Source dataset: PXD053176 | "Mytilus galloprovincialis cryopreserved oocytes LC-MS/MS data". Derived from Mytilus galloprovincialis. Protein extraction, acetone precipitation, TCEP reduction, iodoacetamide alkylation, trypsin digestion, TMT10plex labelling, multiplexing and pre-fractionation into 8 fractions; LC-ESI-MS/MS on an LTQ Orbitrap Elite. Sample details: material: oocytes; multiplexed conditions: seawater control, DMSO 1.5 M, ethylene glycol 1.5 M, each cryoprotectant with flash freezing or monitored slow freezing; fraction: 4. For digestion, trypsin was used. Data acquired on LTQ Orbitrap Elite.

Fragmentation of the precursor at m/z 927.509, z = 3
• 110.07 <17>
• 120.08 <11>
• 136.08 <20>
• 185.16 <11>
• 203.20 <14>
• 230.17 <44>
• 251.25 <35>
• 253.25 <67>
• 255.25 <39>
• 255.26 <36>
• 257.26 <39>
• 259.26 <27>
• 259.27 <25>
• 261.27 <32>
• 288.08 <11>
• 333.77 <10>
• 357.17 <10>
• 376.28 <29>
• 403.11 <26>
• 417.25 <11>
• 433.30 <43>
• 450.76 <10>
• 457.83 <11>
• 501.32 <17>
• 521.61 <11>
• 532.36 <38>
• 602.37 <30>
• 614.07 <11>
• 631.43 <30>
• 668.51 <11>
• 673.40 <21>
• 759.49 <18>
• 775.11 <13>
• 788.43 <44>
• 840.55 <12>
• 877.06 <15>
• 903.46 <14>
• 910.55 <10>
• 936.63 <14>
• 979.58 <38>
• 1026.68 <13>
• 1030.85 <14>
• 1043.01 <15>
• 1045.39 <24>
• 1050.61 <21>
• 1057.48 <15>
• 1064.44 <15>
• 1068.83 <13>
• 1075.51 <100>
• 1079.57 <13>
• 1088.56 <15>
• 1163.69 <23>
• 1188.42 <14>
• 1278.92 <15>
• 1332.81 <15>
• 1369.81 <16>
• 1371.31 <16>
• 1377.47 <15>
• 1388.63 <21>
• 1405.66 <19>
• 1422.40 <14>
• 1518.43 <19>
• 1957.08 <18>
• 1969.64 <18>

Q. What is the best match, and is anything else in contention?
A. [+229.1629]-ATVTADN[+0.9840]GDVGSSIVIAGYQVVGK[+229.1629] 0.99

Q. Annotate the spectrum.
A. immonium Y = 136.08; tag ion = 230.17; internal DN[+0.9840]G = 288.08; y1 = 376.28; internal DN[+0.9840]GD = 403.11; y2 = 433.30; b3 = 501.32; y3 = 532.36; b4 = 602.37; y4 = 631.43; b5 = 673.40; y5 = 759.49; b6 = 788.43; b7 = 903.46; y7 = 979.58; y8 = 1050.61; b9 = 1075.51; y9 = 1163.69; b13-NH3 = 1388.63; b13 = 1405.66

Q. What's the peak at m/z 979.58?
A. At m/z 979.58: y7, corresponding to the last 7 residues (GYQVVGK), charge 1+.

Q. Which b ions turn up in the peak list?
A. b3, b4, b5, b6, b7, b9 and b13.

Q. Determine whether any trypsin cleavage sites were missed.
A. No, none.